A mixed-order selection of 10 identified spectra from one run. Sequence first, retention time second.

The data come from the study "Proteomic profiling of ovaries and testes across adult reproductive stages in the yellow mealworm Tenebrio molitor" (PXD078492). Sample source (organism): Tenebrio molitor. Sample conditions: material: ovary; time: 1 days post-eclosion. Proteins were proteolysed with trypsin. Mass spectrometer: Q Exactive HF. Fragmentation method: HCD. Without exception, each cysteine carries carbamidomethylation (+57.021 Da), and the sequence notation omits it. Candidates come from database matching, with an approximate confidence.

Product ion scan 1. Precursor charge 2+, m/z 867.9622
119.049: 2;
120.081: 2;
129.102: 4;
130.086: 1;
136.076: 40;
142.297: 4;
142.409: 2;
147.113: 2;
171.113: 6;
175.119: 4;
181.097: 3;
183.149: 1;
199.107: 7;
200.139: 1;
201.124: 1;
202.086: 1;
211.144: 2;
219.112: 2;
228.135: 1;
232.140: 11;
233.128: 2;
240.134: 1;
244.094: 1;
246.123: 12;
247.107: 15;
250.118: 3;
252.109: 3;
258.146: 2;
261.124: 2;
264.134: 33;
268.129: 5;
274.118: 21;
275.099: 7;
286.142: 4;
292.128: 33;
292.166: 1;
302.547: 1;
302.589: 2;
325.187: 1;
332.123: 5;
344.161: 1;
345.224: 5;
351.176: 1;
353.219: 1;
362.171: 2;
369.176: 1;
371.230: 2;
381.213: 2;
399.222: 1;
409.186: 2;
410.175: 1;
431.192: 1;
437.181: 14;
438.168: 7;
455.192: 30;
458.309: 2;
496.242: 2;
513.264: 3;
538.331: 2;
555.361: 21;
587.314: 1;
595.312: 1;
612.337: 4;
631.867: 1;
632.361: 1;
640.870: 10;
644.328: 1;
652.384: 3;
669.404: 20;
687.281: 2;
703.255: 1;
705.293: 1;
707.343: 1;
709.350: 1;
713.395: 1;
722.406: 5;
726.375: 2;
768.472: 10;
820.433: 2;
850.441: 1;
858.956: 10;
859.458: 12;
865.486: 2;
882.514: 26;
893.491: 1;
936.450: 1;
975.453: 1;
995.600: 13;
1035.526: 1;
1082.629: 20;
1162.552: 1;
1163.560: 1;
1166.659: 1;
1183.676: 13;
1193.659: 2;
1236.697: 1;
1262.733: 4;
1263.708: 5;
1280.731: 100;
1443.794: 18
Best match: QYYPTSLNVNPLLGR, 0.99
Fragment ions:
136.076	imm Y
171.113	int LG
175.119	y1
181.097	int PT-H2O
183.149	int PL-CO
199.107	int PT
200.139	int LN-CO
201.124	int SL
211.144	int PL
228.135	int LN
232.140	y2
233.128	int YP-CO
261.124	int YP
264.134	a2
268.129	int PTS-H2O
274.118	b2-H2O
275.099	b2-NH3
286.142	int PTS
292.128	b2
325.187	int NPL
344.161	int YPT-H2O
345.224	y3
362.171	int YPT
399.222	int PTSL
437.181	b3-H2O
438.168	b3-NH3
455.192	b3
458.309	y4
513.264	int PTSLN
538.331	y5-NH3
555.361	y5
612.337	int PTSLNV
631.867	y12-H2O++
632.361	y12-NH3++
640.870	y12++
669.404	y6
713.395	y13-H2O++
722.406	y13++
768.472	y7
858.956	p-H2O++
859.458	p-H2O++ isotope
865.486	y8-NH3
882.514	y8
995.600	y9
1082.629	y10
1162.552	b10-H2O
1163.560	b10-H2O isotope
1166.659	y11-NH3
1183.676	y11
1263.708	y12-NH3
1280.731	y12
1443.794	y13
tR = 108.6 min

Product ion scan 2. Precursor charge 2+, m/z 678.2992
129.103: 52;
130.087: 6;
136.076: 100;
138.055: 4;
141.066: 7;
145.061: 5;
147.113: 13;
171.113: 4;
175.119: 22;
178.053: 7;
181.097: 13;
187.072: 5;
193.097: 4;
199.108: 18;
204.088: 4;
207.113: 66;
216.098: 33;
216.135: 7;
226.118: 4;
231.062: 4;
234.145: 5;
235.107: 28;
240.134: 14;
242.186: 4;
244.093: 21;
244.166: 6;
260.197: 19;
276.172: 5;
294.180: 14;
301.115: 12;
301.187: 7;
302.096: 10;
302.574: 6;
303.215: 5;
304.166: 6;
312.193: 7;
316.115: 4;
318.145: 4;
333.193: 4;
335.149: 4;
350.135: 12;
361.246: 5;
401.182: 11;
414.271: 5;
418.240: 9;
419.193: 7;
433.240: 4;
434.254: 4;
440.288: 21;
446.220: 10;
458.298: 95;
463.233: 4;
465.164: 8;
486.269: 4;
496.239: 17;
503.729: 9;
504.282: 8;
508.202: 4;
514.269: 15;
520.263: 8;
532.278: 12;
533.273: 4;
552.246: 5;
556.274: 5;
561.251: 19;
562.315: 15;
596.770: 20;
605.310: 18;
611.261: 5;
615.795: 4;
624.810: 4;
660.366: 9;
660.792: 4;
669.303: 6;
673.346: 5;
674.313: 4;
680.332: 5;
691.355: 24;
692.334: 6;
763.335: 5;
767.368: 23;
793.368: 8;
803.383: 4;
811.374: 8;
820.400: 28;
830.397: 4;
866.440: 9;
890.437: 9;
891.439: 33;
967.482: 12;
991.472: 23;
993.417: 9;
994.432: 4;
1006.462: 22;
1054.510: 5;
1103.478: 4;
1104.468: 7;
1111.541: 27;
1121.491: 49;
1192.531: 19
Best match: YADDAEEQMRK, 0.99
Fragment ions:
129.103	y1-H2O
130.087	y1-NH3
136.076	imm Y
147.113	y1
207.113	a2
235.107	b2
303.215	y2
316.115	int DAE
350.135	b3
434.254	y3
446.220	y7++
465.164	b4
503.729	y8++
552.246	y9-H2O++
561.251	y9++
562.315	y4
596.770	y10++
669.303	p-H2O++
673.346	y5-H2O
691.355	y5
803.383	y6-NH3
820.400	y6
891.439	y7
1006.462	y8
1103.478	y9-H2O
1104.468	y9-NH3
1121.491	y9
1192.531	y10
tR = 19.6 min

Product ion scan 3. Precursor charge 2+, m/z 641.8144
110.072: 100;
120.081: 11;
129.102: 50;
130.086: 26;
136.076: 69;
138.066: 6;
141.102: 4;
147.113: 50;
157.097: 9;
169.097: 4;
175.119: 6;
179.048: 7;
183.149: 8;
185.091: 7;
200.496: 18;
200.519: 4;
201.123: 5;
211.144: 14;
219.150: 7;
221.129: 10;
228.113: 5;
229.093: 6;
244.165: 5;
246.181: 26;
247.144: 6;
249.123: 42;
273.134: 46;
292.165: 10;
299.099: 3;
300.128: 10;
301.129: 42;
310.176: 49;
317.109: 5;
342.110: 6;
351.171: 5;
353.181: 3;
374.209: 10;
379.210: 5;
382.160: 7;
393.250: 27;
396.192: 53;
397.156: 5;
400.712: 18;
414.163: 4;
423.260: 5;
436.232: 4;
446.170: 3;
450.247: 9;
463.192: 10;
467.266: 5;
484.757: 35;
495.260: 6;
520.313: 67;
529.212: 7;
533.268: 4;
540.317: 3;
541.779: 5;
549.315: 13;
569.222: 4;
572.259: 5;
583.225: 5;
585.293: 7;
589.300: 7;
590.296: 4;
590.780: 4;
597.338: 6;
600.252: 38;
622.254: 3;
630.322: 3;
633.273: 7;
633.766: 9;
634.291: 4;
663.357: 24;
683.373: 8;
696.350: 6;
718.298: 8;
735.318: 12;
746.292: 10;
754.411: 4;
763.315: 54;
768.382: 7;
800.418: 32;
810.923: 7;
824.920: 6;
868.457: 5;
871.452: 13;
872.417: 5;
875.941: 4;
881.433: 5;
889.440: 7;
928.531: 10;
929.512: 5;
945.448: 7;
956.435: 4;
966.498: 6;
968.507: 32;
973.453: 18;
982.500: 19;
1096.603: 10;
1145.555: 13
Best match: HYNNAYPLYK, 0.99
Fragment ions:
110.072	imm H
129.102	y1-H2O
130.086	y1-NH3
136.076	imm Y
147.113	y1
183.149	int PL-CO
211.144	int PL
229.093	int NN
273.134	a2
292.165	y2-H2O
300.128	int NNA
301.129	b2
310.176	y2
374.209	int YPL
382.160	b6++
423.260	y3
463.192	int YNNA
520.313	y4
529.212	b4
572.259	a5
583.225	b5-NH3
600.252	b5
683.373	y5
735.318	a6
746.292	b6-NH3
754.411	y6
763.315	b6
868.457	y7
956.435	b8-NH3
973.453	b8
982.500	y8
1145.555	y9
tR = 34.4 min

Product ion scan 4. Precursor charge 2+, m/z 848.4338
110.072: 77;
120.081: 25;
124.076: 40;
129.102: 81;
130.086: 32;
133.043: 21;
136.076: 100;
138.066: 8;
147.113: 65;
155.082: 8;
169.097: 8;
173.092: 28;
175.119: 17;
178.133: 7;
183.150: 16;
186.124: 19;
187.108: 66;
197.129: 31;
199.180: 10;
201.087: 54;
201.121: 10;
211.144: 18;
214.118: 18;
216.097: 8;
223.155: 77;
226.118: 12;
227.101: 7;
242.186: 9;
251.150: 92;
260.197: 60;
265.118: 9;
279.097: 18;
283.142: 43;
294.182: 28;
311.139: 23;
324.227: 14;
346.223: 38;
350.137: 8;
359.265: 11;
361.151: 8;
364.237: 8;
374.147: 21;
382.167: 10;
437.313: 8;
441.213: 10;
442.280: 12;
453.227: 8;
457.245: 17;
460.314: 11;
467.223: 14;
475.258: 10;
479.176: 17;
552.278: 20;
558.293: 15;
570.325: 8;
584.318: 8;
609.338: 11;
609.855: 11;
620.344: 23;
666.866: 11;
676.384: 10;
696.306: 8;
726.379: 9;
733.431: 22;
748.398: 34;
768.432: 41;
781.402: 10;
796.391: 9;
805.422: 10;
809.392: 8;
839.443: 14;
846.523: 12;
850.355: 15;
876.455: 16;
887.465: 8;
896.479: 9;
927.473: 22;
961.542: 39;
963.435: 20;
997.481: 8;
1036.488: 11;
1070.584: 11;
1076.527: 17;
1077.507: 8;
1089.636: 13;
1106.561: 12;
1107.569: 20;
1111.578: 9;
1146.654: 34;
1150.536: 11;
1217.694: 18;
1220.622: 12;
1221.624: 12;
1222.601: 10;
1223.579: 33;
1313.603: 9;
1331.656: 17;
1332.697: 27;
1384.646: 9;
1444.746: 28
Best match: AEYDAGKDILCTVLK, 0.99
Fragment ions:
129.102	y1-H2O
130.086	y1-NH3
133.043	imm C(cam)
136.076	imm Y
147.113	y1
173.092	a2
201.087	b2
242.186	y2-H2O
260.197	y2
350.137	int YDA
359.265	y3
460.314	y4
479.176	b4
620.344	y5
666.866	y12++
733.431	y6
748.398	y13++
846.523	y7
850.355	b8
961.542	y8
963.435	b9
1076.527	b10
1089.636	y9
1146.654	y10
1217.694	y11
tR = 97.4 min

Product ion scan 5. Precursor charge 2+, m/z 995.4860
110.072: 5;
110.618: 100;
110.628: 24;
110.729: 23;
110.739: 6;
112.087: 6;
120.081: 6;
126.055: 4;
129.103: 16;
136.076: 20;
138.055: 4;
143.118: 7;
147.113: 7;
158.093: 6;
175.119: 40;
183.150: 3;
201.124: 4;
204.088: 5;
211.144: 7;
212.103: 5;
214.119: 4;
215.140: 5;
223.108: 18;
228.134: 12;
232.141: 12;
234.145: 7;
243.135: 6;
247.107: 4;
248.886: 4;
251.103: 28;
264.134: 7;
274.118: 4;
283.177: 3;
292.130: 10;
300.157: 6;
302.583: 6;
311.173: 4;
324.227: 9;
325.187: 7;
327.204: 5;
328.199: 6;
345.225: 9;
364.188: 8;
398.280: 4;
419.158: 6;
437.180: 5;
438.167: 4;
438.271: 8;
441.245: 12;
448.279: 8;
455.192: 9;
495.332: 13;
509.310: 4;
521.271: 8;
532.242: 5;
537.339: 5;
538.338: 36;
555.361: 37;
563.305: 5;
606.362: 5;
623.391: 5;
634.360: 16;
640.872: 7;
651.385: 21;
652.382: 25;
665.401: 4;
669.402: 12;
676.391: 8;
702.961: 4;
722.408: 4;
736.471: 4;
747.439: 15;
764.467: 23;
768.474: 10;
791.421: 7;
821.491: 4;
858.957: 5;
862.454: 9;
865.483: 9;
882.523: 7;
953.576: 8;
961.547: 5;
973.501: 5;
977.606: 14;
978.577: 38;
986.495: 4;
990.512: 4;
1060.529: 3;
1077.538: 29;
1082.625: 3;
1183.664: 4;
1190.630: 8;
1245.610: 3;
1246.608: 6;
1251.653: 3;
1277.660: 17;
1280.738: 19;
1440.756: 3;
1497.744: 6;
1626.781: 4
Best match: SYIEGYSISQADLDTLSK, 0.99
Fragment ions:
129.103	y1-H2O
136.076	imm Y
147.113	y1
223.108	a2
234.145	y2
251.103	b2
300.157	int IEG
364.188	b3
448.279	y4
532.242	b5-H2O
563.305	y5
676.391	y6
791.421	y7
862.454	y8
990.512	y9
1060.529	y10-NH3
1077.538	y10
1190.630	y11
1277.660	y12
1497.744	y14
1626.781	y15
tR = 103.1 min

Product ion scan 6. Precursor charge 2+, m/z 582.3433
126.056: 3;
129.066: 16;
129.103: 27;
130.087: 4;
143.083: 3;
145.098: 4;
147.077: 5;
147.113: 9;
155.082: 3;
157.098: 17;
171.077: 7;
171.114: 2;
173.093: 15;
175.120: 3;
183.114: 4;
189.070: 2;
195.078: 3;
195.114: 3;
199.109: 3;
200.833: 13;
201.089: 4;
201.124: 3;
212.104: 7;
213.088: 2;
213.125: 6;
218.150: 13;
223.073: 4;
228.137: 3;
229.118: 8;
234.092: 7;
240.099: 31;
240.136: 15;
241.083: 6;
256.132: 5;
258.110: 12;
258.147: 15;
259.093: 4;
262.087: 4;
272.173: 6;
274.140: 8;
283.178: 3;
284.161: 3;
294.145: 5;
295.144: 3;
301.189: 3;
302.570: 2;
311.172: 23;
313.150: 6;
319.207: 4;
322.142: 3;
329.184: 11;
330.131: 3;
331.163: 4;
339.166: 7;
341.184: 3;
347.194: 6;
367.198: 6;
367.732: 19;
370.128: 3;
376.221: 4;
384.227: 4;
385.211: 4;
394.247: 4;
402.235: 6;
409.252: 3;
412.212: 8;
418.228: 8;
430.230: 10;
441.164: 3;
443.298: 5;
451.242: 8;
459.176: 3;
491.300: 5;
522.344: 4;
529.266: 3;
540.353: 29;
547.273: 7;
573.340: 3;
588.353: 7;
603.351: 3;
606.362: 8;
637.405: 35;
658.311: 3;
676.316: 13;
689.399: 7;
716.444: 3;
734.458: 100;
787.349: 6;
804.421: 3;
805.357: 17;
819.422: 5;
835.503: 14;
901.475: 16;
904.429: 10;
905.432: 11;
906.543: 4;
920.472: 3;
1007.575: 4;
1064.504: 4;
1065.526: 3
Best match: GVTATPPPPAKK, 0.98
Fragment ions:
129.103	a2
130.087	y1-NH3
145.098	int TA-CO
147.113	y1
155.082	int TA-H2O
157.098	b2
171.114	int TP-CO
173.093	int TA
183.114	int VT-H2O
195.114	int PP
199.109	int TP
201.124	int VT
240.136	b3-H2O
256.132	int TAT-H2O
258.147	b3
274.140	int TAT
301.189	a4
311.172	b4-H2O
319.207	y6++
329.184	b4
367.198	int ATPP
367.732	y7++
394.247	int PPAK
402.235	a5
409.252	y8-H2O++
430.230	b5
443.298	y4
491.300	int PPPAK
540.353	y5
573.340	p-H2O++
588.353	int PPPPAK
637.405	y6
734.458	y7
835.503	y8
906.543	y9
Probable second peptide in the scan: EQVEEEAEAK, 2+, precursor 581.27. Ions: y2 218.150, b2 258.110, y3 347.194, y4 418.228, y5 547.273, y6 676.316, y7 805.357, y8 904.429
tR = 10.7 min

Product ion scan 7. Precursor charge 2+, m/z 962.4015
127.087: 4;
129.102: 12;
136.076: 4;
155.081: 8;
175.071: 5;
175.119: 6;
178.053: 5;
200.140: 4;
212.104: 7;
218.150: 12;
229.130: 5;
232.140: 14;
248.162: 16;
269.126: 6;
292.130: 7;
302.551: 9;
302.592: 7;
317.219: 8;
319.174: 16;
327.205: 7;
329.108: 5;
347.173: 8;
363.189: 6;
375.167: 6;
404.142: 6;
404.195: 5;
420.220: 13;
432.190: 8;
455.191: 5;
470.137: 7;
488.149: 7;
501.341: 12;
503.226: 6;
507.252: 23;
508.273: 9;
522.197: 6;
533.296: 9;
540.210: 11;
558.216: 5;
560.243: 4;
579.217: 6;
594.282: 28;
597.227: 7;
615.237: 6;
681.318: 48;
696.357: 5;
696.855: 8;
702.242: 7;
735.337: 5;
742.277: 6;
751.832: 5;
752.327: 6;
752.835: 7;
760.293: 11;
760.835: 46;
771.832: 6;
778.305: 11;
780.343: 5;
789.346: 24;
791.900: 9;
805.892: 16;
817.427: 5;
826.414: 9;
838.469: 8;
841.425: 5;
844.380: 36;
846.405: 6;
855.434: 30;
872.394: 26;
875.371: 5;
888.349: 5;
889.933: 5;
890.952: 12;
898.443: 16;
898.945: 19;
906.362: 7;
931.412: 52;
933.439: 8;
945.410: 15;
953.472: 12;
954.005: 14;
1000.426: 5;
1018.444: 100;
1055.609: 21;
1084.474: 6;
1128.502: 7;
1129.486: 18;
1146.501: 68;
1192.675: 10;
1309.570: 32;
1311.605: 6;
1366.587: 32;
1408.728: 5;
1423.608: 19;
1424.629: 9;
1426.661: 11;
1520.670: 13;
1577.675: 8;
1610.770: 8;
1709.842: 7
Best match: SSGDGPGGYQSSYSSSTSGR, 0.99
Fragment ions:
127.087	int GP-CO
136.076	imm Y
155.081	int GP
175.071	b2
175.119	y1
212.104	int GPG
232.140	y2
269.126	int GPGG
292.130	int YQ
319.174	y3
329.108	b4-H2O
375.167	int PGGY
404.142	b5
420.220	y4
503.226	int PGGYQ
507.252	y5
540.210	b7-H2O
558.216	b7
594.282	y6
597.227	b8-H2O
615.237	b8
681.318	y7
751.832	y15-H2O++
752.327	y15-NH3++
752.835	y15-NH3++ isotope
760.293	b9-H2O
760.835	y15++
778.305	b9
780.343	y16-H2O++
789.346	y16++
844.380	y8
875.371	y18++
888.349	b10-H2O
906.362	b10
931.412	y9
1000.426	y10-H2O
1018.444	y10
1128.502	y11-H2O
1129.486	y11-NH3
1146.501	y11
1309.570	y12
1366.587	y13
1423.608	y14
1520.670	y15
1577.675	y16
tR = 34.6 min

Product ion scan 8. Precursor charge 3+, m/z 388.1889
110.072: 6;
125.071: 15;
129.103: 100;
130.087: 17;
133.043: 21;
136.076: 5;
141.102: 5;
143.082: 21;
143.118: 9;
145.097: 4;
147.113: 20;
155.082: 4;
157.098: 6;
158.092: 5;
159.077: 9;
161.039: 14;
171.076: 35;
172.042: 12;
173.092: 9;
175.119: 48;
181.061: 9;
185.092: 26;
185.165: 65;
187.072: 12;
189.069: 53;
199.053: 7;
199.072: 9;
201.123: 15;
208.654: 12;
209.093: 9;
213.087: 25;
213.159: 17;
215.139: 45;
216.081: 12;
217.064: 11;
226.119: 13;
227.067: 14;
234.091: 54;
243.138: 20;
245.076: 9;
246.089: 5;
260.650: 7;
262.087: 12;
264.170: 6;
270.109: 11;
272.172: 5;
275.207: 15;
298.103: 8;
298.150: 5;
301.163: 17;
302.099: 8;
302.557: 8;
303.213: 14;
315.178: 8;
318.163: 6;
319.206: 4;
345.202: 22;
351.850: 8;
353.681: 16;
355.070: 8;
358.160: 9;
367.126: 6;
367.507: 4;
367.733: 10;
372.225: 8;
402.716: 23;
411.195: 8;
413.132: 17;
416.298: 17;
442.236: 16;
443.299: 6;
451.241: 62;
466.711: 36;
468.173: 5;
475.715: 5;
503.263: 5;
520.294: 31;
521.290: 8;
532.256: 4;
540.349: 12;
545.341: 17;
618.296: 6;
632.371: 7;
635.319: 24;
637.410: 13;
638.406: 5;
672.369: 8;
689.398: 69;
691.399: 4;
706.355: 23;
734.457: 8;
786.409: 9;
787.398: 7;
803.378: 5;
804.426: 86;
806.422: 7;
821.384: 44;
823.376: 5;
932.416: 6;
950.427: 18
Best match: CTPDGSELKR, 0.99
Fragment ions:
133.043	a1
158.092	y1-NH3
175.119	y1
208.654	y3++
234.091	a2
262.087	b2
264.170	y4-H2O++
270.109	int PDG
301.163	y8+++
303.213	y2
345.202	y6++
402.716	y7++
416.298	y3
442.236	y8-H2O++
451.241	y8++
545.341	y4
632.371	y5
672.369	y6-NH3
689.398	y6
786.409	y7-H2O
787.398	y7-NH3
804.426	y7
Probable second peptide in the scan: VLEDADMNKK, 3+, precursor 388.20. Ions: y1 147.113, b2 213.159, y2 275.207, y4 520.294, y5 635.319, y6 706.355, y7 821.384, y8 950.427
tR = 11.7 min

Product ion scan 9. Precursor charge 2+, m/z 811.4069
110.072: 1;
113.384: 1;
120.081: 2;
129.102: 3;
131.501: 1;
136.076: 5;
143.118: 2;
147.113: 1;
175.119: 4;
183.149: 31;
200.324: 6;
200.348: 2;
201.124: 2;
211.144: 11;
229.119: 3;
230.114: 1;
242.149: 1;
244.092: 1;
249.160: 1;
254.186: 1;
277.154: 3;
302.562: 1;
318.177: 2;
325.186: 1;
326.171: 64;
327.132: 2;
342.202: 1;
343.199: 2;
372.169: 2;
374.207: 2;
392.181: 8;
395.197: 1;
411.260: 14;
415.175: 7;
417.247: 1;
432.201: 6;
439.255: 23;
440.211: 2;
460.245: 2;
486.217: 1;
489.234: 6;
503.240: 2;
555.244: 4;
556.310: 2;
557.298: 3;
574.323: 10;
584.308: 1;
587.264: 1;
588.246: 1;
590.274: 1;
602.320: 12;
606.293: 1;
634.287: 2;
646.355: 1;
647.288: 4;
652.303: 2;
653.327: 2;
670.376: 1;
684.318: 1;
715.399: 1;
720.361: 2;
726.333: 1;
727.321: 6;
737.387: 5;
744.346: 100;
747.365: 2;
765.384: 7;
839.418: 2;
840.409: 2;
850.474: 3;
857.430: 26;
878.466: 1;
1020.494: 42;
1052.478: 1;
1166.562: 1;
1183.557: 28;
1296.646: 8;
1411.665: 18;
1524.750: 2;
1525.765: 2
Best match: PIDLYYLPGSAPCR, 0.99
Fragment ions:
136.076	imm Y
175.119	y1
183.149	a2
201.124	int ID-CO
211.144	b2
229.119	int ID
249.160	int LY-CO
277.154	int LY
326.171	b3
327.132	int YY
342.202	int IDL
374.207	int YLP
392.181	int DLY
411.260	a4
415.175	y3-NH3
432.201	y3
439.255	b4
486.217	y4-NH3
503.240	y4
555.244	int DLYY
574.323	a5
584.308	b5-H2O
590.274	y5
602.320	b5
647.288	y6
726.333	y7-H2O
727.321	y7-NH3
737.387	a6
744.346	y7
747.365	b6-H2O
765.384	b6
839.418	y8-H2O
840.409	y8-NH3
850.474	a7
857.430	y8
878.466	b7
1020.494	y9
1183.557	y10
1296.646	y11
1411.665	y12
1524.750	y13
1525.765	y13 isotope
tR = 100.0 min

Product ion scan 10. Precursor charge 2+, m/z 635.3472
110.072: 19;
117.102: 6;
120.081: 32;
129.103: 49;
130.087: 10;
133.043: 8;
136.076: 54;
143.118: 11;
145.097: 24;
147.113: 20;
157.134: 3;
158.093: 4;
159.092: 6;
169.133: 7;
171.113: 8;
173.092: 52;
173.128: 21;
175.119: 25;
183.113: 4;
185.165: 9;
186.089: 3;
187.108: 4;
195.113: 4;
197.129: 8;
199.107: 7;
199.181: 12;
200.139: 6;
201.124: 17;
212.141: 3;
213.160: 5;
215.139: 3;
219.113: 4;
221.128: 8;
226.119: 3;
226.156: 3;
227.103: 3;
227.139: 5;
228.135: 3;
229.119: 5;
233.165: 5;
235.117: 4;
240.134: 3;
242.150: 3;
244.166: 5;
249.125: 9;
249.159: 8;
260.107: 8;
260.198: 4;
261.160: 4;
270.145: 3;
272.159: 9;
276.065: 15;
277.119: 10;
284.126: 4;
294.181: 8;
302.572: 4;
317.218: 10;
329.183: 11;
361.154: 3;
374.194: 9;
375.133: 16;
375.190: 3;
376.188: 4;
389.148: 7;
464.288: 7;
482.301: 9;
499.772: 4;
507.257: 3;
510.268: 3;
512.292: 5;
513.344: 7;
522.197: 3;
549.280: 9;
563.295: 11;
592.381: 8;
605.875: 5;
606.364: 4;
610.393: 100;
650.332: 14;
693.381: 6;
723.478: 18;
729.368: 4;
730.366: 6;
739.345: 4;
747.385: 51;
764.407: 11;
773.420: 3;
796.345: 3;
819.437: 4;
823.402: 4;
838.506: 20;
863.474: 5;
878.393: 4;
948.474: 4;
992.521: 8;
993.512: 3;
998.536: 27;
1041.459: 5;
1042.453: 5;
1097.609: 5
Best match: TAVCDIPPVGLK, 0.99
Fragment ions:
129.103	y1-H2O
130.087	y1-NH3
133.043	imm C(cam)
145.097	a2
147.113	y1
173.092	b2
244.166	a3
260.198	y2
272.159	b3
294.181	int PPV
317.218	y3
375.133	int VCD
389.148	int CDI
464.288	int PPVGL
499.772	y9++
513.344	y5
610.393	y6
723.478	y7
739.345	b7-H2O
838.506	y8
998.536	y9
1097.609	y10
tR = 73.7 min